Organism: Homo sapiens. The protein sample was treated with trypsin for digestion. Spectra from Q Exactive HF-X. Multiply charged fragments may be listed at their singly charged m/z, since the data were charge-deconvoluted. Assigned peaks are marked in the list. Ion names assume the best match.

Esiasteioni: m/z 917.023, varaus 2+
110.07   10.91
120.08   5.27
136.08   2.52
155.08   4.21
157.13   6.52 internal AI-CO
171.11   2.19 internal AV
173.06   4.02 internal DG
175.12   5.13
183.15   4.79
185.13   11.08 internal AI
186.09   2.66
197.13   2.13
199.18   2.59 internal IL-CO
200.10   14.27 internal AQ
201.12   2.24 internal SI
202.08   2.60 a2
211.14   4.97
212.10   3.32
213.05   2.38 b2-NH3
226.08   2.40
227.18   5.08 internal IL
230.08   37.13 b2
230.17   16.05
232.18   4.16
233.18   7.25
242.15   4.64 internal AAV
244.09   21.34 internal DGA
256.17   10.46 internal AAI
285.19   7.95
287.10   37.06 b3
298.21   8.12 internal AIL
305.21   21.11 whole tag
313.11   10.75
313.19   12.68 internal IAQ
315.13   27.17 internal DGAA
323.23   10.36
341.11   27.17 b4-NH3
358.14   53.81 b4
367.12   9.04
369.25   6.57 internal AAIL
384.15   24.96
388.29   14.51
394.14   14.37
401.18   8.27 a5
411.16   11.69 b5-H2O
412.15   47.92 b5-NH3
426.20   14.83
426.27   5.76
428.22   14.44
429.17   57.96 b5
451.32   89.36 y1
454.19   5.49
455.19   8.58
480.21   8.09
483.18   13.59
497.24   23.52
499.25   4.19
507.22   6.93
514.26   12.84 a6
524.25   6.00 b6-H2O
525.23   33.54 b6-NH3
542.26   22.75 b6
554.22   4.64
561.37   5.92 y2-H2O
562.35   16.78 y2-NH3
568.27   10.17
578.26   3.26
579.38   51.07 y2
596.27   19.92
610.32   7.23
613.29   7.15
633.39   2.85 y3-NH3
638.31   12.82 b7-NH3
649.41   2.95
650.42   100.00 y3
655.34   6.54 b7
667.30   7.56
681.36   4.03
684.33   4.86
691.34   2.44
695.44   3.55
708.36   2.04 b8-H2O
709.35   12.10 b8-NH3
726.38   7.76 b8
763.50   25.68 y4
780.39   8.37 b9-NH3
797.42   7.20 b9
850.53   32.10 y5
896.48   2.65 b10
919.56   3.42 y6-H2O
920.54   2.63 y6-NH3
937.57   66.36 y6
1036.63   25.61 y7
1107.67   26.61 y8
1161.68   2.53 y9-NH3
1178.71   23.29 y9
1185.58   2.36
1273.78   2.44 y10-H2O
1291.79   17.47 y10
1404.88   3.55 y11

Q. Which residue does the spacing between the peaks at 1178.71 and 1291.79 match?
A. With a residue mass of 113.08, leucine or isoleucine (L/I) matches the gap of 113.08.

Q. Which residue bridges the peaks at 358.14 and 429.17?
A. Gap 71.03: alanine (A), residue mass 71.04.

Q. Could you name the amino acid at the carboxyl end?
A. K (lysine).

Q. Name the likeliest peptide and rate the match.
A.
  NDGAAILAAVSSIAQK[TMTpro]	confident, 99%